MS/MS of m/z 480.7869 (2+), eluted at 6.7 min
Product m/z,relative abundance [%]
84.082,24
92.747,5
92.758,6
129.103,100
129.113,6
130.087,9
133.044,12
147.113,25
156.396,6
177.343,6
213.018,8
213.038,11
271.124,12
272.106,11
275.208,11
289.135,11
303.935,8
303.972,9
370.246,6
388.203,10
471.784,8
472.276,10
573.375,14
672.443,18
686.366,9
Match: C[Carbamidomethyl]KVANIKK - 99%
Molecular formula: C41H77N13O11S | Mass error: +0.7 ppm | Explained intensity: 80% | Cleavages seen: 4 of 7 | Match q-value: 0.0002 | Protein match: Myomesin-1 (Myom1, Q62234) | Position in protein: 1360-1367 | Order not shown by the fragments: C1-K2, A4-I6
Marked peaks:
* 147.113 = y1
* 275.208 = y2
* 573.375 = y5
* 672.443 = y6
* 289.135 = b2
* 388.203 = b3
* 686.366 = b6
* 129.103 = y1-H2O
* 130.087 = y1-NH3
* 271.124 = b2-H2O
* 272.106 = b2-NH3
* 133.044 = a1
* 471.784 = parent-H2O^2
* 472.276 = parent-NH3^2
* 84.082 = Imm-K-NH3

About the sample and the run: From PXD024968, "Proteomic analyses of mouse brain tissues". Organism: Mus musculus. The protease used was trypsin. Precursors were fragmented using HCD; instrument: Q Exactive HF.